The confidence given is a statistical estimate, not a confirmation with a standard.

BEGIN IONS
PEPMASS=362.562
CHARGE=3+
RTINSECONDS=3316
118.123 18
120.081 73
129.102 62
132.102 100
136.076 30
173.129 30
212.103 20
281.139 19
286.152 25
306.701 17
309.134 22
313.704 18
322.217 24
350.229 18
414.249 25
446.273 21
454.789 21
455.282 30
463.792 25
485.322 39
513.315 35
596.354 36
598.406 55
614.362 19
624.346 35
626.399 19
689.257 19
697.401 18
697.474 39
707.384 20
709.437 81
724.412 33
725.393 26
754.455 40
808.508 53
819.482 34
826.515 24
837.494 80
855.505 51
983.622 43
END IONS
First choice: REKVLQTVL
Estimated confidence: 0.99
Chemical formula: C48H88N14O14; Theoretical neutral mass: 1084.6604 Da; Bonds covered: 7 of 8; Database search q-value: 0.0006; Source protein: UMP-CMP kinase 2, mitochondrial (CMPK2, Q5EBM0); Residues: 431-439; Species: Homo sapiens; Measured neutral mass: 1084.664 Da
Peak labels:
* 132.10 = y1
* 286.15 = b2
* 414.25 = b3
* 513.32 = b4
* 626.40 = b5
* 313.70 = b5²⁺
* 754.46 = b6
* 855.51 = b7
* 837.49 = b7-H2O
* 485.32 = a4
* 598.41 = a5

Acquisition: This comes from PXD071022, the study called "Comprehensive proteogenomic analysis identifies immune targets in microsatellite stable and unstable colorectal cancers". The sample analysed here came from Homo sapiens. The sample: material: primary tumor tissue (large intestine); clinical group: colorectal adenocarcinoma; extract: HLA class I peptides (W6/32 immunoprecipitation). No protease was added before measurement. MS instrument: Orbitrap Ascend.